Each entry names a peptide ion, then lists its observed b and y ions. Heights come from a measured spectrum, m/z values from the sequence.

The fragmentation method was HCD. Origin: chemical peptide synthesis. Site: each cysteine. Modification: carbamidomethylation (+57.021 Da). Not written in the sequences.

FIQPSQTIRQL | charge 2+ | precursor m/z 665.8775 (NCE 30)
132.102:6(y1)  260.160:2(y2)  261.160:23(b2)  389.218:17(b3)
416.262:9(y3)  471.772:9(y8 2+)  529.346:3(y4)  535.801:4(y9 2+)
630.393:7(y5)  758.452:3(y6)  845.484:5(y7)  942.537:100(y8)
1070.595:12(y9)  1071.595:7(b9)

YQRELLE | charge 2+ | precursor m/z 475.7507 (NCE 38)
148.060:65(y1)  261.145:19(y2)  289.140:12(b4 2+)  292.129:10(b2)
345.682:2(b5 2+)  448.230:29(b3)  577.273:100(b4)  659.372:26(y5)
690.357:83(b5)  787.431:16(y6)  803.441:10(b6)

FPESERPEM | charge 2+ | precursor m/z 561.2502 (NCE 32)
150.058:7(y1)  245.128:11(b2)  374.171:3(b3)  376.154:6(y3)
422.203:4(b7 2+)  487.716:100(y8 2+)  532.255:5(y4)  661.297:7(y5)
746.347:4(b6)  748.329:68(y6)  843.400:2(b7)  877.372:78(y7)
974.425:31(y8)

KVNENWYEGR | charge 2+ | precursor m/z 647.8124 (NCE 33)
175.119:7(y1)  228.171:11(b2)  232.140:36(y2)  342.214:4(b3)
361.183:12(y3)  471.256:4(b4)  524.246:22(y4)  534.231:1(y8 2+)
585.299:1(b5)  710.326:21(y5)  771.378:3(b6)  824.369:31(y6)
934.442:1(b7)  953.411:21(y7)  1063.484:3(b8)  1067.454:100(y8)
1166.522:43(y9)

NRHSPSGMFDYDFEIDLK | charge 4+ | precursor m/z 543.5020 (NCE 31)
147.113:12(y1)  260.197:29(y2)  271.151:6(b2)  368.678:22(b7 2+)
375.224:16(y3)  382.713:6(y6 2+)  408.210:7(b3)  434.198:28(b8 2+)
488.308:29(y4)  495.242:19(b4)  507.732:14(b9 2+)  565.246:100(b10 2+)
617.350:28(y5)  646.777:6(b11 2+)  679.327:3(b6)  704.291:28(b12 2+)
736.349:8(b7)  764.419:26(y6)  777.825:1(b13 2+)  842.346:2(b14 2+)
867.389:10(b8)  879.446:13(y7)  1042.509:2(y8)  1129.484:4(b10)